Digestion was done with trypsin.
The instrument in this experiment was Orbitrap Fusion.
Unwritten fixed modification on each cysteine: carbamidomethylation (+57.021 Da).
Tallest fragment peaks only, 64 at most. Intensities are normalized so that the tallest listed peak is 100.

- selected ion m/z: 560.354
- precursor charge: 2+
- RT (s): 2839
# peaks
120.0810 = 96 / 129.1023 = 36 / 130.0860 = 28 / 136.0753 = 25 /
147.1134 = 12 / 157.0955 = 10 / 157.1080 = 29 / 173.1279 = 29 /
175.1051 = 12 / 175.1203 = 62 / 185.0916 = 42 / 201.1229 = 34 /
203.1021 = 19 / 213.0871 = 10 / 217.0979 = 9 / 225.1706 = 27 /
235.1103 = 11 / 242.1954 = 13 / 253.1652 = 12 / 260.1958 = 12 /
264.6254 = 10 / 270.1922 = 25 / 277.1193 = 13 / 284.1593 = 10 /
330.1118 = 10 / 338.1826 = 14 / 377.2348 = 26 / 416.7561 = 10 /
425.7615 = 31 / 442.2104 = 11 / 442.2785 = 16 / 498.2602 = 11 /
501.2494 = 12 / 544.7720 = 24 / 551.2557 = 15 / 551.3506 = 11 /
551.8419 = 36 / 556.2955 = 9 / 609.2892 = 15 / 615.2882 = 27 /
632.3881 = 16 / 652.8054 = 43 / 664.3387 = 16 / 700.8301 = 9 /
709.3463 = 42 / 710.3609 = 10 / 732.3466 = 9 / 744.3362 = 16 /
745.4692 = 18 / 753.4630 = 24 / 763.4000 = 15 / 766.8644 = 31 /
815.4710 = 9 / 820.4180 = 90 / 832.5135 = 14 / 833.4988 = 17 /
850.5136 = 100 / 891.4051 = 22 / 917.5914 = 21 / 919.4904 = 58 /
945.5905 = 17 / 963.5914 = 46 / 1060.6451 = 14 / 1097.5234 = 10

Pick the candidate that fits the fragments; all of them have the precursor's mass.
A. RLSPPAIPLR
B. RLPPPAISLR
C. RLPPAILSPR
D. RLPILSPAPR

B

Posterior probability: 0.99
Labelled peaks: 850.5136 -> y8+, 175.1203 -> y1+, 963.5914 -> y9+, 551.8419 -> parent-NH3++, 425.7615 -> y8++, 157.1080 -> y1-H2O+, 377.2348 -> y7++, 270.1922 -> b2+, 753.4630 -> y7+, 917.5914 -> a9+, 745.4692 -> b7+, 945.5905 -> b9+, 833.4988 -> y8-NH3+, 632.3881 -> b6+, 832.5135 -> b8+, 242.1954 -> a2+, 253.1652 -> b2-NH3+, 551.3506 -> parent-H2O++, 416.7561 -> b8++, 815.4710 -> b8-NH3+